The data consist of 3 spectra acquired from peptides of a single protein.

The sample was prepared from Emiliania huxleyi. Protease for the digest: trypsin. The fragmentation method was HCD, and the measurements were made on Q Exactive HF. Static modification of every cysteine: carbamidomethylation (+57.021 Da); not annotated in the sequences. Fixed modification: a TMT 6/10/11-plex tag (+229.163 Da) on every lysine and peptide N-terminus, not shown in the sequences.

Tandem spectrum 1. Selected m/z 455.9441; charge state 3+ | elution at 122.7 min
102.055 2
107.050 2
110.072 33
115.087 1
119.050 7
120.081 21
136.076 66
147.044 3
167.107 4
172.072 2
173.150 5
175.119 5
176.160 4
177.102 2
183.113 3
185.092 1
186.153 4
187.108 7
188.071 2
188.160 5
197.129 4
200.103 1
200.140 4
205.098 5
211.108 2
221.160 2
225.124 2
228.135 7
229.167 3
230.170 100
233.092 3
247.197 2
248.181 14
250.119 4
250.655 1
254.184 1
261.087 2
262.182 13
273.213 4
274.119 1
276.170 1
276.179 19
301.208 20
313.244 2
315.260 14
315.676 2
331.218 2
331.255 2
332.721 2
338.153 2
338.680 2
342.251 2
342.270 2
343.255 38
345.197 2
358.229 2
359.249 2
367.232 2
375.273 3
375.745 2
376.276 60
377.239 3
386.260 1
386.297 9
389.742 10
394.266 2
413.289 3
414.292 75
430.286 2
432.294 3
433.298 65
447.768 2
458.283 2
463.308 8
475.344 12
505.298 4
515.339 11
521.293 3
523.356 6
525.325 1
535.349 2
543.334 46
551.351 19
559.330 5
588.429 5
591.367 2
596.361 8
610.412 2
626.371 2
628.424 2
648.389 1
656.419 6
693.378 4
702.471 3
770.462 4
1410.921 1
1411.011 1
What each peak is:
102.055: imm(E)
136.076: imm(Y)
200.140: internal-LN-28
228.135: internal-LN
230.170: whole tag
315.260: a1
343.255: b1
359.249: y1-17
376.276: y1
386.297: a2
414.292: b2
433.298: y2
515.339: a3
525.325: b3-18
543.334: b3
596.361: y3
628.424: a4
656.419: b4
693.378: y4-17
770.462: b5
Best candidate: LAELNYGK
Confidence: very high
Next best: nothing close

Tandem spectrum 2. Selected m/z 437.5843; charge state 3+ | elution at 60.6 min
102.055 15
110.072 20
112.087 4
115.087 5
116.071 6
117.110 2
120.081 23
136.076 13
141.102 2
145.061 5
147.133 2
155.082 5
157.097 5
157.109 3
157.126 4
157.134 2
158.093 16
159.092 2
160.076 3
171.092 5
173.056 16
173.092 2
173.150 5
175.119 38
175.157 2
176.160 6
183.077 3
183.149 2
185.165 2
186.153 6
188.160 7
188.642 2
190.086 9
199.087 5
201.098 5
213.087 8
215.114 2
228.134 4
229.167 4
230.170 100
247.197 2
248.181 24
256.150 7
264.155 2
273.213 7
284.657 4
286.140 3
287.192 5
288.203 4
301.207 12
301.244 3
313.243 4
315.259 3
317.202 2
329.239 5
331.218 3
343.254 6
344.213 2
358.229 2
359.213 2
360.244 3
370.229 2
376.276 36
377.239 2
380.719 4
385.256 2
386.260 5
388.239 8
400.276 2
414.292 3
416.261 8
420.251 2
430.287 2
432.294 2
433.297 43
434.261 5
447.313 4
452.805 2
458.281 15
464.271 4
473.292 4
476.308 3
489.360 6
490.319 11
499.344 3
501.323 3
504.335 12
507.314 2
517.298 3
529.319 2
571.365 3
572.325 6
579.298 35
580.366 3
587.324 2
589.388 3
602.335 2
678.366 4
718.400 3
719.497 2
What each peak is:
102.055: imm(E)
136.076: imm(Y)
188.642: y1(2+)
230.170: whole tag
273.213: a1
301.207: b1
376.276: y1
433.297: y2
464.271: b2
504.335: y3
579.298: b3
678.366: b4
Best candidate: AYDVEAGK
Confidence: very high
Next best: nothing close

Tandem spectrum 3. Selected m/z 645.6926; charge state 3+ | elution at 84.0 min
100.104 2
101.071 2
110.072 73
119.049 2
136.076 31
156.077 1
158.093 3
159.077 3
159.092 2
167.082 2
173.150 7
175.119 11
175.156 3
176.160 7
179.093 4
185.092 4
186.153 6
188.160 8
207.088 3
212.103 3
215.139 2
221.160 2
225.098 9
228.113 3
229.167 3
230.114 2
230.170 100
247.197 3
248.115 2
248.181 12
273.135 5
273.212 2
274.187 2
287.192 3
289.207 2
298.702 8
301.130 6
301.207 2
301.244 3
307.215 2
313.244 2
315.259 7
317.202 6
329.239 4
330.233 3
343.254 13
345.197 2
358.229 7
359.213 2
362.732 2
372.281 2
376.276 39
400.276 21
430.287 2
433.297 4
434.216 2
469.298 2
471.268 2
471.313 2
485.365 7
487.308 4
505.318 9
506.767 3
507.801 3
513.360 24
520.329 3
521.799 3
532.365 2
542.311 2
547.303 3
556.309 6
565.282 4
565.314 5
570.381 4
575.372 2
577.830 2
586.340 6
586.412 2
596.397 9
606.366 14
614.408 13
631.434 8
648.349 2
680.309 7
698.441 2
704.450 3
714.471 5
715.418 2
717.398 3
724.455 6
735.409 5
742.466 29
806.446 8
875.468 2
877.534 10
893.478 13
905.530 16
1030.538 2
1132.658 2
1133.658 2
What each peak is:
101.071: imm(Q)
110.072: imm(H)
136.076: imm(Y)
159.077: internal-SA
207.088: internal-HS-18
212.103: internal-TQ-18
215.139: internal-LT
225.098: internal-HS
230.114: internal-TQ
230.170: whole tag
273.135: internal-YH-28
301.130: internal-YH
315.259: a1
343.254: b1
372.281: a2
376.276: y1
400.276: b2
485.365: a3
487.308: y2-18
505.318: y2
506.767: y7-18(2+)
513.360: b3
521.799: b7(2+)
556.309: b8-18(2+)
565.314: b8(2+)
586.412: a4
596.397: b4-18
606.366: y3
614.408: b4
714.471: a5
717.398: y4-18
724.455: b5-18
735.409: y4
742.466: b5
806.446: y5
875.468: y6-18
877.534: a6
893.478: y6
905.530: b6
1030.538: y7
Best candidate: LGLTQYHSAETEK
Confidence: very high
Next best: nothing close
Probable co-eluting peptide: YGDDM(ox)TGTTTTLCVR/3 at m/z 645.97, with y1 175.119, y2 274.187, y3 434.216, y4 547.303, b3 565.282, y5 648.349, b4 680.309

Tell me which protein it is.
phosphoglycerate mutase (2,3-diphosphoglycerate-independent) (PGMI1, R1CCM8).

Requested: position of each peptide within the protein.
LAELNYGK (172-179), AYDVEAGK (226-233), LGLTQYHSAETEK (337-349).

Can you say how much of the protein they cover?
5% of the sequence (29 out of 529 residues).